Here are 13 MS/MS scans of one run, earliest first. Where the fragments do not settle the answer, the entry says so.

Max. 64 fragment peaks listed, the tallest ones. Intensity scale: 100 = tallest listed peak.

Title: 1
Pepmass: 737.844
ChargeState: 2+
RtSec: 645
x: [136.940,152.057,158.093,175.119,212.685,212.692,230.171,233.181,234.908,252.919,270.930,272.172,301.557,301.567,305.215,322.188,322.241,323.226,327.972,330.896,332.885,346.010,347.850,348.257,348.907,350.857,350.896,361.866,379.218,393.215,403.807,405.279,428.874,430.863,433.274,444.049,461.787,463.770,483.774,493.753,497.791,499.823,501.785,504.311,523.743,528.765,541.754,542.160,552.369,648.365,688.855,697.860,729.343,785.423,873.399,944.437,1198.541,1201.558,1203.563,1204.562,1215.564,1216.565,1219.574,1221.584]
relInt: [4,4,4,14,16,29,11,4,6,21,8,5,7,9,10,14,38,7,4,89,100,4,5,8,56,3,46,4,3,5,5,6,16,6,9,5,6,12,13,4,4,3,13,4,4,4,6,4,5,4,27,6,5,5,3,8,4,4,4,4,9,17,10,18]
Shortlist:
#1 [TMTpro]-QAGSHSNS[Phospho]FR [75%]
#2 [TMTpro]-QAGSHS[Phospho]NSFR [15%]
Localization is not certain.
Ion assignments under the best match:
- p-H3PO4^2, 688.86
- y1, 175.12
- y2, 322.19
- intact tag, 305.22
- b1, 433.27
- y9-H3PO4, 944.44
- a1, 405.28
- b5, 785.42
- b5^2, 393.22
- b2, 504.31
- y1-NH3, 158.09
- b7^2, 493.75
- b4, 648.37
- y8-H3PO4, 873.40

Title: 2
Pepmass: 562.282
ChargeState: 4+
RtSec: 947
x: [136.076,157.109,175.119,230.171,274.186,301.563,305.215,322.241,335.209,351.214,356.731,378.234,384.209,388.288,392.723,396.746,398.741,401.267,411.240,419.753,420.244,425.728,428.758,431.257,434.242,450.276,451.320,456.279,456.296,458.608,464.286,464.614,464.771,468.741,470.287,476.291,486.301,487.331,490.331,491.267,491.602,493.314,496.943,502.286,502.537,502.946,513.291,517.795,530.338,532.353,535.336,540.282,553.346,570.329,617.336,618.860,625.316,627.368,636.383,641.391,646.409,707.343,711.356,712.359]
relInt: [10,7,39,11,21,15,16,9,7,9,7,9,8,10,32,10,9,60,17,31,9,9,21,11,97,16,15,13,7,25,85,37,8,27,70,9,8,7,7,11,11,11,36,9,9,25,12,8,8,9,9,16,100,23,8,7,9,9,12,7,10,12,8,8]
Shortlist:
#1 [TMTpro]-ARHDT[Phospho]PDTS[Phospho]PPRK[TMTpro] [80%]
#2 [TMTpro]-ARHDT[Phospho]PDT[Phospho]SPPRK[TMTpro] [15%]
Localization is not certain.
Ion assignments under the best match:
- b5-H3PO4^2, 434.24
- y4^2, 401.27
- b4^2, 392.72
- intact tag, 305.22
- b7-H3PO4^2, 540.28
- y1, 451.32
- b2, 532.35
- PPR internal, 351.21
- y6-H3PO4^2, 486.30
- b4-NH3^2, 384.21
- b3^2, 335.21

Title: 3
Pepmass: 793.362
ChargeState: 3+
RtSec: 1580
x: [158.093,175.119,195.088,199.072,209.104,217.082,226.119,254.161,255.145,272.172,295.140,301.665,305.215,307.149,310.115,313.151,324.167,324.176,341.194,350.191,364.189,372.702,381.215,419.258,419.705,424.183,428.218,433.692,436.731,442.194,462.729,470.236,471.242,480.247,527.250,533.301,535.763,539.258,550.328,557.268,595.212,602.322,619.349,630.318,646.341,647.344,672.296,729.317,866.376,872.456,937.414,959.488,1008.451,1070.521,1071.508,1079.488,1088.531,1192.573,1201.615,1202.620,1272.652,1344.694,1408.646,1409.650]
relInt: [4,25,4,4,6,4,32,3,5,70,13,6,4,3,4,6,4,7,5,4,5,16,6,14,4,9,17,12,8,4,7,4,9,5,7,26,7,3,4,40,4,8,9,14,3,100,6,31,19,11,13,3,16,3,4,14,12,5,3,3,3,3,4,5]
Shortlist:
#1 [TMTpro]-NNNPQSELAAAHGDSES[Phospho]PR [99%]
Formula: C87[13C]7H150N29[15N]2O39P
Order not fixed by the main ion series: P4-Q5, A10-S17
Ion assignments:
- b3, 647.34
- y2, 272.17
- y5-H3PO4, 557.27
- PQ internal, 226.12
- y7-H3PO4, 729.32
- b2, 533.30
- y1, 175.12
- y16^2, 866.38
- y10-H3PO4, 1008.45
- b3-NH3, 630.32
- y11-H3PO4, 1079.49
- b1, 419.26
- y9-H3PO4, 937.41
- PQS-H2O internal, 295.14
- b7, 1088.53
- y8-H3PO4^2, 433.69
- b5, 872.46
- a3, 619.35
- PQS internal, 313.15
- y6-H3PO4, 672.30
- AH internal, 209.10
- y3-H3PO4, 341.19
- y2-NH3, 255.15
- y14-H3PO4 isotope, 1409.65
- y12-H3PO4, 1192.57
- HGD internal, 310.12
- y4-H3PO4, 470.24
- SE-H2O internal, 199.07
- PQSE internal, 442.19
- HG internal, 195.09
- b7-NH3, 1071.51
- y1-NH3, 158.09
- y14-H3PO4, 1408.65
- intact tag, 305.22
- SE internal, 217.08
- y2-H2O, 254.16
- b8 isotope, 1202.62
- b9, 1272.65
- b8, 1201.62
- b6, 959.49
- b7-H2O, 1070.52

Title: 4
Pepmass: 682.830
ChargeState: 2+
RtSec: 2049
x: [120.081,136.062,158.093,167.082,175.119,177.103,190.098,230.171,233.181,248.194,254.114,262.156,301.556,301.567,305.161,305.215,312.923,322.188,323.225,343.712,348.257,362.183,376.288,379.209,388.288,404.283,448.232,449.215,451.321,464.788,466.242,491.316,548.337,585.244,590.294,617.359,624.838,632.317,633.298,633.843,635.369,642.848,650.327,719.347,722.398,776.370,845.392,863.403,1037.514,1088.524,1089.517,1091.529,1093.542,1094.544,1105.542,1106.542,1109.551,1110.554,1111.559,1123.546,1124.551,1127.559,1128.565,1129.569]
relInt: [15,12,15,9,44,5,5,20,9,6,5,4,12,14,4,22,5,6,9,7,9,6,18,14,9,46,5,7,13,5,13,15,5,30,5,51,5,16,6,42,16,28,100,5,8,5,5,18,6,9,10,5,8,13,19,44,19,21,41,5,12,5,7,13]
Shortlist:
#1 [TMTpro]-VSGS[Phospho]PSSGFR [95%]
Formula: C49[13C]7H91N14[15N]2O21P
Order not fixed by the main ion series: P5-S6
Ion assignments:
- y6, 650.33
- b4-H3PO4, 617.36
- b1, 404.28
- y1, 175.12
- p-H3PO4^2, 633.84
- intact tag, 305.22
- a1, 376.29
- y9-H3PO4, 863.40
- y6-H2O, 632.32
- imm(F), 120.08
- y1-NH3, 158.09
- b2, 491.32
- y3, 379.21
- y4, 466.24
- y4-NH3, 449.22
- y2, 322.19
- y3-NH3, 362.18
- y6-NH3, 633.30
- y4-H2O, 448.23
- y8-H3PO4, 776.37
- y7-H3PO4, 719.35
- b3, 548.34
- y2-NH3, 305.16

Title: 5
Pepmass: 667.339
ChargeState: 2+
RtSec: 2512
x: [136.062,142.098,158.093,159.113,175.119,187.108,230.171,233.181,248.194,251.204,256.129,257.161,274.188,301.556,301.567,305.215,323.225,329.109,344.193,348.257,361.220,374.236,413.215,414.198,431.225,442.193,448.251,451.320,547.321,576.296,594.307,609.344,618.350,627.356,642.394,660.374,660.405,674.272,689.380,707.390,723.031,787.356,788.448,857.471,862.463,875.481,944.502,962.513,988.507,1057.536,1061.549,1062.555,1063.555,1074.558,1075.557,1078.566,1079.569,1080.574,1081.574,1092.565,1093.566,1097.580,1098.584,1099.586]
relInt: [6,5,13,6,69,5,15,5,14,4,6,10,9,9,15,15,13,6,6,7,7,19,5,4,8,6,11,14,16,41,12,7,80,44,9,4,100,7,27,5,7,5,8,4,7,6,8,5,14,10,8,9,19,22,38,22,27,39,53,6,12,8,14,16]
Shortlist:
#1 [TMTpro]-S[Phospho]SDIVSSVR [98%]
Formula: C46[13C]7H94N13[15N]2O22P
Order not fixed by the main ion series: S2-D3
Ion assignments:
- y6, 660.41
- p-H3PO4^2, 618.35
- y1, 175.12
- b3-H3PO4, 576.30
- b4-H3PO4, 689.38
- y5, 547.32
- intact tag, 305.22
- y1-NH3, 158.09
- y4, 448.25
- y2-NH3, 257.16
- y2, 274.19
- y6-H2O, 642.39
- y4-NH3, 431.23
- b5-H3PO4, 788.45
- b3, 674.27
- y8, 862.46
- y3, 361.22
- VS-CO internal, 159.11
- y3-NH3, 344.19
- b6-H3PO4, 875.48
- b4, 787.36
- VS internal, 187.11
- b7-H3PO4, 962.51

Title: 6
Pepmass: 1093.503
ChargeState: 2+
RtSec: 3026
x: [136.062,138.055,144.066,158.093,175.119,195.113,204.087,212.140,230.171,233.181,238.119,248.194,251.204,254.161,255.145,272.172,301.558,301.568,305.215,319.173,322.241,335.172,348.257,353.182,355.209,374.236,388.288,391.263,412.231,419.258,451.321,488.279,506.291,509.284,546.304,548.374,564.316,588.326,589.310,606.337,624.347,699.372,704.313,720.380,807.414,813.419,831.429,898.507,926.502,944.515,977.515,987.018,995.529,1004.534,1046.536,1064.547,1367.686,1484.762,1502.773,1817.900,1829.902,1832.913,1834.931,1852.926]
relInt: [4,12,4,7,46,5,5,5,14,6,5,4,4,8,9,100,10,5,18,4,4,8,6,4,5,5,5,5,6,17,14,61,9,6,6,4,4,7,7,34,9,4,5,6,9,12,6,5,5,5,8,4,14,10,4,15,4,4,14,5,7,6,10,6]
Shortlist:
#1 [TMTpro]-NS[Phospho]PNNISGISNPPGT[Phospho]PR [99%]
Formula: C79[13C]7H143N25[15N]2O35P2
Order not fixed by the main ion series: S2-N11, P12-T15
Ion assignments:
- y2, 272.17
- b2-H3PO4, 488.28
- y1, 175.12
- y6-H3PO4, 606.34
- intact tag, 305.22
- b1, 419.26
- y11-H3PO4, 1064.55
- y15-H3PO4, 1502.77
- b5-H3PO4, 813.42
- y8-H3PO4, 807.41
- y2-NH3, 255.15
- y10-H3PO4, 977.52
- y2-H2O, 254.16
- y12-H3PO4^2, 589.31
- y1-NH3, 158.09
- y7-H3PO4, 720.38
- y5-H3PO4, 509.28
- y4-H3PO4, 412.23
- b6-H3PO4, 926.50
- a1, 391.26
- y6, 704.31
- PP internal, 195.11
- y3-H3PO4, 355.21
- b4-H3PO4, 699.37

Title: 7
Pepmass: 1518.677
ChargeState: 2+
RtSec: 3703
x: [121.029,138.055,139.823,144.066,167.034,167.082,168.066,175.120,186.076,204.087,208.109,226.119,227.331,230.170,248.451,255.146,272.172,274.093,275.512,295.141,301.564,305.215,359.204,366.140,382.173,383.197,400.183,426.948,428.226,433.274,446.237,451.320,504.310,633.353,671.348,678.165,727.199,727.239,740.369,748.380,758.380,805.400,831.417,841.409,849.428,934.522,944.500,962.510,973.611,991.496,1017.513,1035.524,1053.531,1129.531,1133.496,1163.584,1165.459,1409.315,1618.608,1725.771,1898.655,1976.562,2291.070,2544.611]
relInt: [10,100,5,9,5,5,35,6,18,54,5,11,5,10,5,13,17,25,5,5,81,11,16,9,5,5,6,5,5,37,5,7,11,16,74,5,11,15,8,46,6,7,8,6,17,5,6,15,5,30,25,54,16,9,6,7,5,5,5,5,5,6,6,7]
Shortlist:
#1 [TMTpro]-QAEDTISNASSQLSS[Phospho]PPTS[Phospho]PQSSPR [35%]
#2 [TMTpro]-QAEDTISNASSQLSS[Phospho]PPT[Phospho]SPQSSPR [15%]
#3 [TMTpro]-QAEDTISNAS[Phospho]SQLSSPPTS[Phospho]PQSSPR [10%]
#4 [TMTpro]-QAEDTISNASS[Phospho]QLSSPPTS[Phospho]PQSSPR [10%]
Localization is not certain.
Ion assignments under the best match:
- y6, 671.35
- y10-H3PO4, 1035.52
- b4, 748.38
- b1, 433.27
- b5, 849.43
- y2, 272.17
- b3, 633.35
- y3, 359.20
- b6, 962.51
- y2-NH3, 255.15
- b2, 504.31
- intact tag, 305.22
- y7-H3PO4, 740.37
- b5-H2O, 831.42
- b8, 1163.58
- b6-H2O, 944.50
- y1, 175.12
- y8-H3PO4, 841.41
- y10, 1133.50
- PQSS internal, 400.18
- a6, 934.52
- y4-H2O, 428.23
- y4, 446.24

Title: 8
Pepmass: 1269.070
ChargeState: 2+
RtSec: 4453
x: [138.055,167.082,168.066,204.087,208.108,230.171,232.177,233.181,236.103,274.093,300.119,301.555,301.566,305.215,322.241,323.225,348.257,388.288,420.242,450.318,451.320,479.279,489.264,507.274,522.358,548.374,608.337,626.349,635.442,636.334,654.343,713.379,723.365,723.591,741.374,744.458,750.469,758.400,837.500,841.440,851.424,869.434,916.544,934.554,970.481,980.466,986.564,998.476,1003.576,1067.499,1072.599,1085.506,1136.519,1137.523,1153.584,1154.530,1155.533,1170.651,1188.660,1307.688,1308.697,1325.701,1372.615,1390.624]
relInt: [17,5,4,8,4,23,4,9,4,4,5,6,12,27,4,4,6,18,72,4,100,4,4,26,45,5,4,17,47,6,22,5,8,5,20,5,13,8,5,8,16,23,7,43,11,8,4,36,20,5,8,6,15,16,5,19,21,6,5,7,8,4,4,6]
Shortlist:
#1 [TMTpro]-DSFSQESS[Phospho]PSS[Phospho]PSDLAK[TMTpro] [85%]
#2 [TMTpro]-DSFSQESSPS[Phospho]S[Phospho]PSDLAK[TMTpro] [10%]
Localization is not certain.
Formula: C89[13C]14H165N21[15N]4O44P2
Order not fixed by the main ion series: S8-S11
Ion assignments under the best match:
- y1, 451.32
- b1, 420.24
- y3, 635.44
- y2, 522.36
- y6, 934.55
- b6, 998.48
- intact tag, 305.22
- b2, 507.27
- b5, 869.43
- b3, 654.34
- b8-H3PO4 isotope, 1155.53
- b4, 741.37
- y7-H3PO4, 1003.58
- b8-H3PO4, 1154.53
- a3, 626.35
- b5-H2O, 851.42
- y4, 750.47
- a6, 970.48
- b6-H2O, 980.47
- b4-H2O, 723.37
- a5, 841.44
- y6-H2O, 916.54
- b7, 1085.51
- b3-H2O, 636.33
- y5, 837.50
- a4, 713.38
- b7-H2O, 1067.50
- PSD internal, 300.12
- a2, 479.28
- b2-H2O, 489.26

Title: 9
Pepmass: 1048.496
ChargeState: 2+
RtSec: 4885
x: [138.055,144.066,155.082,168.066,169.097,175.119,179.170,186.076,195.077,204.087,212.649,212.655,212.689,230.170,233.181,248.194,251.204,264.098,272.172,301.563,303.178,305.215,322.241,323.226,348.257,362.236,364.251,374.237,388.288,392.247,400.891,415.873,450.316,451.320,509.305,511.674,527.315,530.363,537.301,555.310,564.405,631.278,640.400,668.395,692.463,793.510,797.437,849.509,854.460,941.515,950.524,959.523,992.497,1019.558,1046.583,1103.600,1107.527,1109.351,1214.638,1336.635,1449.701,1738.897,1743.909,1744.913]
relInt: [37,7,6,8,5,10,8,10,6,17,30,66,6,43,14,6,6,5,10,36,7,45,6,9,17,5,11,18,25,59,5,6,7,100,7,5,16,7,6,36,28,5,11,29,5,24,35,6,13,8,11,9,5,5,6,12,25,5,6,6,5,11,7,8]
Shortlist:
#1 [TMTpro]-SYLEGS[Phospho]S[Phospho]DTQLK[TMTpro] [98%]
Formula: C72[13C]14H142N16[15N]4O35P2
Order not fixed by the main ion series: S6-D8
Ion assignments:
- y1, 451.32
- b1, 392.25
- intact tag, 305.22
- b2, 555.31
- b4, 797.44
- b3, 668.40
- y2, 564.41
- y4, 793.51
- a2, 527.32
- b5, 854.46
- a1, 364.25
- a3, 640.40
- b2-H2O, 537.30
- y3, 692.46

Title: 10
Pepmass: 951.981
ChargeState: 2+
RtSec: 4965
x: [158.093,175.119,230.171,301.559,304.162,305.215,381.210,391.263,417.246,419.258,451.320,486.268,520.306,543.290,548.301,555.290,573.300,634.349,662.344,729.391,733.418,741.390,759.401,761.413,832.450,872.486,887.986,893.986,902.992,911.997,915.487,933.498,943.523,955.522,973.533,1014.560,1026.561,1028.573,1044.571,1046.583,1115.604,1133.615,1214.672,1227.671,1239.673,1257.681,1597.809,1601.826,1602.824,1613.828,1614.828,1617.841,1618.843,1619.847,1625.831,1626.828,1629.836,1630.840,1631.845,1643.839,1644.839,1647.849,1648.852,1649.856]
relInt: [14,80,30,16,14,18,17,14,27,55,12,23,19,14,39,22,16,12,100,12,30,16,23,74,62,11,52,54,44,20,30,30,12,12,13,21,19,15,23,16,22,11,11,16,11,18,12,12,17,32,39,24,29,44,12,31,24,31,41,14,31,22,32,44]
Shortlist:
#1 [TMTpro]-NENVATLSVSS[Phospho]LER [95%]
Formula: C70[13C]7H133N20[15N]2O31P
Order not fixed by the main ion series: V9-S11
Ion assignments:
- b3, 662.34
- y1, 175.12
- b4, 761.41
- b5, 832.45
- b1, 419.26
- p-H3PO4^2, 902.99
- b2, 548.30
- b6, 933.50
- b6-H2O, 915.49
- a4, 733.42
- y3, 417.25
- y7-H3PO4, 759.40
- y4-H3PO4, 486.27
- y10-H3PO4, 1044.57
- b8-H2O, 1115.60
- a2, 520.31
- intact tag, 305.22
- y12-H3PO4, 1257.68
- b7, 1046.58
- y5-H3PO4, 573.30
- b7-H2O, 1028.57
- y1-NH3, 158.09
- y2, 304.16
- a1, 391.26
- y9-H3PO4, 973.53
- a3, 634.35
- b9-H2O, 1214.67
- y8-H3PO4, 872.49
- b8, 1133.62

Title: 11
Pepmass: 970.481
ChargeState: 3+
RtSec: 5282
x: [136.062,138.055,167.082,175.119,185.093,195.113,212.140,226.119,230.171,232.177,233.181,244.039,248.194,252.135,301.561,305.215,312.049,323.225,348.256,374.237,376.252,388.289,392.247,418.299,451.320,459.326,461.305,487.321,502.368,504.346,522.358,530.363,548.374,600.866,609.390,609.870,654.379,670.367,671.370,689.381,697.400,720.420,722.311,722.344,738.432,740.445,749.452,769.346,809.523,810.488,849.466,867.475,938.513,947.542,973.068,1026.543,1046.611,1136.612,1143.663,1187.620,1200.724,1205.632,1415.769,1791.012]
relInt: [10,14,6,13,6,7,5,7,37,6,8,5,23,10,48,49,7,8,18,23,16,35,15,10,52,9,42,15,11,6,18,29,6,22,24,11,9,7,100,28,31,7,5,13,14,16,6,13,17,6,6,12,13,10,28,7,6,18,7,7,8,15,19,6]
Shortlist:
#1 [TMTpro]-SVYGVTDETQSQS[Phospho]PVHIPSQPIR [55%]
#2 [TMTpro]-SVYGVTDET[Phospho]QSQSPVHIPSQPIR [15%]
#3 [TMTpro]-SVYGVTDETQS[Phospho]QSPVHIPSQPIR [10%]
#4 [TMTpro]-SVYGVT[Phospho]DETQSQSPVHIPSQPIR [5%]
Localization is not certain.
Ion assignments under the best match:
- intact tag, 305.22
- y6, 697.40
- b1, 392.25
- y1, 175.12
- y8, 947.54
- b3, 654.38
- y10, 1143.66
- b7, 1026.54
- y9, 1046.61
- y7, 810.49

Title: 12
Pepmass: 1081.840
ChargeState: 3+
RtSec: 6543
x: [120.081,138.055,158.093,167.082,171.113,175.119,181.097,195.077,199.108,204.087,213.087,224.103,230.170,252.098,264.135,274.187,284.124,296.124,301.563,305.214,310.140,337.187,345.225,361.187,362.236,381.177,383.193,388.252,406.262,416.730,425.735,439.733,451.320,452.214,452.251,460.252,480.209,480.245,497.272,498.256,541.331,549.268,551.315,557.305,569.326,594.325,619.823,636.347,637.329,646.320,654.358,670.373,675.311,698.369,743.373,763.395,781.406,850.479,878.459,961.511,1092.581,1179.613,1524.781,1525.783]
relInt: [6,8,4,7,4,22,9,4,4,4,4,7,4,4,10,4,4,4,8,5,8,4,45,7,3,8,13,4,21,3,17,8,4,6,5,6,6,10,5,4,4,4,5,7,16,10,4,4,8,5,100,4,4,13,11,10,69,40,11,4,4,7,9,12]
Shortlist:
#1 [TMTpro]-TYET[Phospho]PPPS[Phospho]PGLDPTFSNQPVPPDAVR [98%]
Formula: C133[13C]7H214N32[15N]2O50P2
Order not fixed by the main ion series: T4-D12, P13-F15, N17-Q18, P19-V20
Ion assignments:
- y6, 654.36
- b4-H3PO4, 781.41
- y3, 345.23
- y8, 850.48
- y1, 175.12
- b1, 406.26
- b2, 569.33
- PGLD internal, 383.19
- b3, 698.37
- y14 isotope, 1525.78
- b5-H3PO4, 878.46
- PGLDP internal, 480.25
- PT-H2O internal, 181.10
- y14, 1524.78
- PPDA internal, 381.18
- y6-NH3, 637.33
- PPD internal, 310.14
- y5, 557.31
- y11, 1179.61
- y4, 460.25
- imm(F), 120.08
- intact tag, 305.21
- b2-H2O, 551.32
- GL internal, 171.11
- PT internal, 199.11
- DP internal, 213.09
- y6-H2O, 636.35
- y1-NH3, 158.09
- PTFSNQ internal, 675.31
- y9-NH3, 961.51
- y10, 1092.58
- y2, 274.19
- a2, 541.33
- PDA internal, 284.12
- a3, 670.37

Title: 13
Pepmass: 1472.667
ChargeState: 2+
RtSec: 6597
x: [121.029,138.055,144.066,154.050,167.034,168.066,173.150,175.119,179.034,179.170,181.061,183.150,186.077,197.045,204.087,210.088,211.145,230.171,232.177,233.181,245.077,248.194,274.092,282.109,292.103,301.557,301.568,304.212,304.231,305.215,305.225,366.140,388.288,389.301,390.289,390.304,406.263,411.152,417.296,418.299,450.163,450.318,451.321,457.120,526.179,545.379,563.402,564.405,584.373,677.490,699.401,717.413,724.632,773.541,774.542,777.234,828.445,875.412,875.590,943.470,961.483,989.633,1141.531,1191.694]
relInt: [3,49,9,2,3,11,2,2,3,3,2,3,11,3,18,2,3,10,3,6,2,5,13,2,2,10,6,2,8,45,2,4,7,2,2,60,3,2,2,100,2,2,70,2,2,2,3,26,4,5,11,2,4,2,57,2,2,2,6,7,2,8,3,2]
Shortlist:
#1 [TMTpro]-LPS[Phospho]DEDESGT[Phospho]EESDNTPLLK[TMTpro] [35%]
#2 [TMTpro]-LPS[Phospho]DEDES[Phospho]GTEESDNTPLLK[TMTpro] [20%]
#3 [TMTpro]-LPSDEDES[Phospho]GT[Phospho]EESDNTPLLK[TMTpro] [20%]
#4 [TMTpro]-LPS[Phospho]DEDESGTEES[Phospho]DNTPLLK[TMTpro] [15%]
Localization is not certain.
Ion assignments under the best match:
- b1, 418.30
- y1, 451.32
- a1, 390.30
- y4, 774.54
- intact tag, 305.22
- y2, 564.41
- b4-H3PO4, 699.40
- y6, 989.63
- b6-H3PO4, 943.47
- y5, 875.59
- y3, 677.49
- b3-H3PO4, 584.37
- PL internal, 211.15
- PL-CO internal, 183.15
- DE internal, 245.08
- b5-H3PO4, 828.45
- y8, 1191.69

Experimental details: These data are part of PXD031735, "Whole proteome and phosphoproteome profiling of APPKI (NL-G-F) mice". The sample was taken from Mus musculus. Recorded for this sample: material: brain. Cleaved with trypsin. Peptides were fragmented with HCD and the spectra were recorded on Q Exactive HF.